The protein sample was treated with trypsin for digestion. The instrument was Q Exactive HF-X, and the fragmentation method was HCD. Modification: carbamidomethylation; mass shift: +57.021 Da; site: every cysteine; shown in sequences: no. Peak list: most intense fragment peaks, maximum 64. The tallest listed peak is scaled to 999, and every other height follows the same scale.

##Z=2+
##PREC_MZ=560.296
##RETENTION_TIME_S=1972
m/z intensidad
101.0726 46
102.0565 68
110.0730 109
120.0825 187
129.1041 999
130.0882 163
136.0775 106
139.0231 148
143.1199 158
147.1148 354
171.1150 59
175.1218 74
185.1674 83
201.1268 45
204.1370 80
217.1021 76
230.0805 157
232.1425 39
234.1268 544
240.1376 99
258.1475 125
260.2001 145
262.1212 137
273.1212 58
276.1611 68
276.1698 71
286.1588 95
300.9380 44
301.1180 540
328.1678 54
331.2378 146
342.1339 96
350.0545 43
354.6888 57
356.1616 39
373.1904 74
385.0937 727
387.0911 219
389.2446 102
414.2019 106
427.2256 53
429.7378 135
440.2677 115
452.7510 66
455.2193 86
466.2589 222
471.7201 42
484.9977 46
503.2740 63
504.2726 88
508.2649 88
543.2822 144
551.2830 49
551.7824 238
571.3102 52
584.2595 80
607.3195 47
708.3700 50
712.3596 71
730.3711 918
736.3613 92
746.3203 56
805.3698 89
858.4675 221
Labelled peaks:
ion	m/z
y1	147.1148
y2	276.1611
y3	389.2446
y4	504.2726
y6	730.3711
y7	858.4675
y7++	429.7378
y8++	503.2740
b2	262.1212
y1-H2O	129.1041
y1-NH3	130.0882
y2-H2O	258.1475
y6-H2O	712.3596
b3-NH3	373.1904
b7-NH3++	414.2019
a2	234.1268
precursor-NH3++	551.7824
internal-PED	342.1339
internal-PEDI	455.2193
internal-PEDIE	584.2595
immonium E	102.0565
immonium F	120.0825
Putative peptide: NFKPEDIEK
Probability: 0.99
PTMs: none
Calculated mass: 1118.5608 Da
Matched intensity: 51%
Backbone bonds with an ion: 7 of 8
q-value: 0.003
Protein: FAD-dependent oxidoreductase (RAK27_10280, A0AAW9K4C9)
Protein positions: 60-68
Species: Carnobacterium maltaromaticum
Residues the ladder does not order: P4-E5